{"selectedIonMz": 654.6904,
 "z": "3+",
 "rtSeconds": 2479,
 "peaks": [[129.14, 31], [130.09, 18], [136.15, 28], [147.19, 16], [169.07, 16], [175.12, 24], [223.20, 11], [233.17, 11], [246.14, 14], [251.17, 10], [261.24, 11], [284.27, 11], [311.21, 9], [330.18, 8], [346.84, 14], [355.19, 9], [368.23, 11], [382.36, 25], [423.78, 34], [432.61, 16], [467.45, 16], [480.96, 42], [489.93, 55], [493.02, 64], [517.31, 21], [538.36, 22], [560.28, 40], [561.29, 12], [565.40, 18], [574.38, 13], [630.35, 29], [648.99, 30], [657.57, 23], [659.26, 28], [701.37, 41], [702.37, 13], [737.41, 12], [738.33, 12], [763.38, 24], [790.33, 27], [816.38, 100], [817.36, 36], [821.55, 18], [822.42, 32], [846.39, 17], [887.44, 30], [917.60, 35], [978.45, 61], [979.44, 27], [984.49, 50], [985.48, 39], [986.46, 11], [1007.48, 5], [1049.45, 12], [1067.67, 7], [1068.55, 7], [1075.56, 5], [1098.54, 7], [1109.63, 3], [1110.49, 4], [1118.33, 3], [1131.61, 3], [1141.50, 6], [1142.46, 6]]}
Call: HRDLLGATNPAN[Deamidated]ALAGTLR
Certainty: very likely
Also possible: none found
Modifications: deamidation on N12 | Molecular formula: C83H140N28O27 | Calculated monoisotopic mass: 1961.0443 Da | Explained intensity: 54% | Bonds covered: 10 of 18 | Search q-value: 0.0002 | Stretches of unproven order: H1-G6, A15-L18
Ions assigned: 175.12 is y1, 346.84 is b6^2, 382.36 is b7^2, 432.61 is b8^2, 489.93 is b9^2, 493.02 is y10^2, 517.31 is y5, 538.36 is b10^2, 630.35 is y6, 648.99 is parent-H2O^3, 701.37 is y7, 702.37 is y7 13C, 763.38 is b7, 816.38 is y8, 817.36 is y8 13C, 846.39 is b8-H2O, 887.44 is y9, 978.45 is b9, 979.44 is b9 13C, 984.49 is y10, 985.48 is y10 13C, 1075.56 is b10, 1098.54 is y11

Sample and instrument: The proteins had been digested by trypsin. Fragmentation by HCD; spectra measured on Orbitrap Fusion. Fragment masses are of low resolution, good to about 0.5 m/z.